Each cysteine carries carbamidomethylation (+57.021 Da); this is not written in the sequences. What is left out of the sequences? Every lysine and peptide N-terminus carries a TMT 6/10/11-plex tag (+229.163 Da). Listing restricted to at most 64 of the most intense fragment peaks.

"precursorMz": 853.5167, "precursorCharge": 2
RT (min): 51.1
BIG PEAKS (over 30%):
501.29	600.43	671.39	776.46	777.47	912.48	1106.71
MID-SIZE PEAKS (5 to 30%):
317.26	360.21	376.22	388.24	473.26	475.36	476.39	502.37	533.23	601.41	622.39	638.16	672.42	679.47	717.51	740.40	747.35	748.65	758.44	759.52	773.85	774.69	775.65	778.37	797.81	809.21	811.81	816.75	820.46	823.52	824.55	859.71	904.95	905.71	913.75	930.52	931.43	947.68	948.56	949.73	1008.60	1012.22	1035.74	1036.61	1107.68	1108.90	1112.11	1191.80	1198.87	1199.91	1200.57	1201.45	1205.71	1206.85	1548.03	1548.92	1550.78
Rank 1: SALVASTAPGFVK, 99%
PTMs: only the fixed ones; Calculated mass: 1705.0180 Da; Intensity explained: 66%; Bonds covered: 11 of 12; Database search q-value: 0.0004; Source protein: EGF-like domain-containing protein (PECAL_6P06150, A0A8J2X3H4); Location: 359-371
Fragment annotation:
| m/z | ion |
|---|---|
| 317.26 | b1 |
| 360.21 | a2 |
| 376.22 | y1 |
| 388.24 | b2 |
| 473.26 | a3 |
| 475.36 | y2 |
| 501.29 | b3 |
| 502.37 | b3 M+1 |
| 600.43 | b4 |
| 601.41 | b4 M+1 |
| 622.39 | y3 |
| 671.39 | b5 |
| 672.42 | b5 M+1 |
| 679.47 | y4 |
| 740.40 | b6-18 |
| 758.44 | b6 or y5-18 |
| 776.46 | y5 |
| 777.47 | y5 M+1 |
| 912.48 | b8-18 |
| 930.52 | b8 |
| 931.43 | b8 M+1 |
| 948.56 | y7 |
| 949.73 | y7 M+1 |
| 1035.74 | y8 |
| 1036.61 | y8 M+1 |
| 1106.71 | y9 |
| 1107.68 | y9 M+1 |
| 1205.71 | y10 |
| 1206.85 | y10 M+1 |

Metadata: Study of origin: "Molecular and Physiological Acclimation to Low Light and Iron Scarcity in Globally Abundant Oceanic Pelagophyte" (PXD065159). Source species: Pelagomonas calceolata. The sample: strain: CCMP1756; material: cells; medium: Aquil synthetic seawater; mixed conditions: iron replete, deplete and resupply at high and low light, day and night, plus pooled reference; fraction: 9. Protein cleavage by trypsin. Fragmentation: CID; instrument: LTQ Orbitrap Velos. Fragments were measured at unit resolution, so match them within 0.5 m/z.